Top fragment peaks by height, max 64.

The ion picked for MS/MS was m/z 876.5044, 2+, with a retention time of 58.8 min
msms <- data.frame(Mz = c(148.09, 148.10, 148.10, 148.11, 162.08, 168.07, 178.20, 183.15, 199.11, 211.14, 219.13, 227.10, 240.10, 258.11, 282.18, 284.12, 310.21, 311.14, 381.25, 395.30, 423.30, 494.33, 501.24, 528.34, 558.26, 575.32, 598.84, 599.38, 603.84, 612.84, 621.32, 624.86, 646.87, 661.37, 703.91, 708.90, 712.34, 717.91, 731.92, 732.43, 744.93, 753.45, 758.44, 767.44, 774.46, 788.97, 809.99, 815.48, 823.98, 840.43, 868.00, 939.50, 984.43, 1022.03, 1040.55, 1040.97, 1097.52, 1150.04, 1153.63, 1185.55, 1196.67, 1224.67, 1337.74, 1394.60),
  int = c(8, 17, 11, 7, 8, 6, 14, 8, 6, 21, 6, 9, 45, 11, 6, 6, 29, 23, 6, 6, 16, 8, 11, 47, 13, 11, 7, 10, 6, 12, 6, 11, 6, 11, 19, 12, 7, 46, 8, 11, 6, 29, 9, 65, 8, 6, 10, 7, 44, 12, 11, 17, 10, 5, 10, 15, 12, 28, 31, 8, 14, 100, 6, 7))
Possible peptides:
1) [+42.0106]-AGRSSGPGKVTLAPLVLS (99%)
Mods: acetylation on the N-terminus | Molecular formula: C77H134N22O24 | Monoisotopic mass: 1750.9941 Da | Intensity explained: 58% | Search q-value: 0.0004 | Source protein: Transmembrane protein 135 N-terminal domain-containing protein (LOC112278827, A0A2K1L3B7) | Location: 2-19 | Organism: Physcomitrium patens | Precursor neutral mass: 1750.994 Da | Order taken from the database: A1-S5, P7-G8
Marked peaks: 183.15 [internal PL-CO] | 211.14 [internal PL] | 219.13 [y2] | 282.18 [internal LAP] | 310.21 [internal PLV] | 381.25 [internal APLV] | 423.30 [internal PLVL] | 501.24 [b5] | 528.34 [y5] | 558.26 [b6] | 599.38 [y6] | 603.84 [b13-H2O(2+)] | 612.84 [b13(2+)] | 661.37 [b14(2+)] | 708.90 [b15-H2O(2+)] | 712.34 [b8] | 717.91 [b15(2+)] | 758.44 [b16-H2O(2+)] | 767.44 [b16(2+)] | 823.98 [b17(2+)] | 840.43 [b9] | 868.00 [precursor-NH3(2+)] | 939.50 [b10] | 1040.55 [b11] | 1153.63 [b12] | 1196.67 [a13] | 1224.67 [b13]

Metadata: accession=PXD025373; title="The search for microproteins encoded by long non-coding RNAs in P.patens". The sample was prepared from Physcomitrium patens. The workflow contained no protease digestion step. The mass spectrometer used was Q Exactive HF, with HCD as the fragmentation method.